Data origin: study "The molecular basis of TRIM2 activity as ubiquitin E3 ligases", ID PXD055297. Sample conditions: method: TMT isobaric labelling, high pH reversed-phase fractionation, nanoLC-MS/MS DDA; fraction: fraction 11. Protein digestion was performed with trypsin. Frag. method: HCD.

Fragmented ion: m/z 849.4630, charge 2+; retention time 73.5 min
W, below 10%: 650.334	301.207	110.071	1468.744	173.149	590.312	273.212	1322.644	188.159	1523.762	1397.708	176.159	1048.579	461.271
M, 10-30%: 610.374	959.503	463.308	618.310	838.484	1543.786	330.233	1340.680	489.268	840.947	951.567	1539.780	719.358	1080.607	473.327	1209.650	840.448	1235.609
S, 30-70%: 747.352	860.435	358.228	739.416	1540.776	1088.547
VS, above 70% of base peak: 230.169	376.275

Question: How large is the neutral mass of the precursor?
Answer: By the relation M = (m/z − 1.00728) × 2, M is 1696.911 Da.

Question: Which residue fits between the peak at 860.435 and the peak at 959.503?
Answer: With a residue mass of 99.068, valine (V) matches the gap of 99.068.

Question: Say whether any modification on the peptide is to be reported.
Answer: Yes. Modification(s): a TMT 6/10/11-plex tag on the N-terminus and a TMT 6/10/11-plex tag on K10.

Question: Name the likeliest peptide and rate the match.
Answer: (tmt)-QMEELVEFSK(tmt) - 99%

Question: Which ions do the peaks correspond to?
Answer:
- whole tag, 230.17
- a1, 330.23
- b1, 358.23
- y1, 376.28
- a2, 461.27
- y2, 463.31
- b2, 489.27
- a3, 590.31
- y3, 610.37
- b3, 618.31
- a4, 719.36
- y4, 739.42
- b4, 747.35
- y5, 838.48
- precursor-H2O++, 840.45
- precursor-NH3++, 840.95
- b5, 860.44
- y6, 951.57
- b6, 959.50
- y7, 1080.61
- b7, 1088.55
- y8, 1209.65
- b8, 1235.61
- b9, 1322.64
- y9, 1340.68

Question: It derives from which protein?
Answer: Transmembrane protein 62 (Tmem62, Q8BXJ9, Mus musculus), residues 208 to 217.

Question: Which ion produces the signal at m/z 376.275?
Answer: What appears at m/z 376.275 is y1, namely the last residue (K), charge 1+.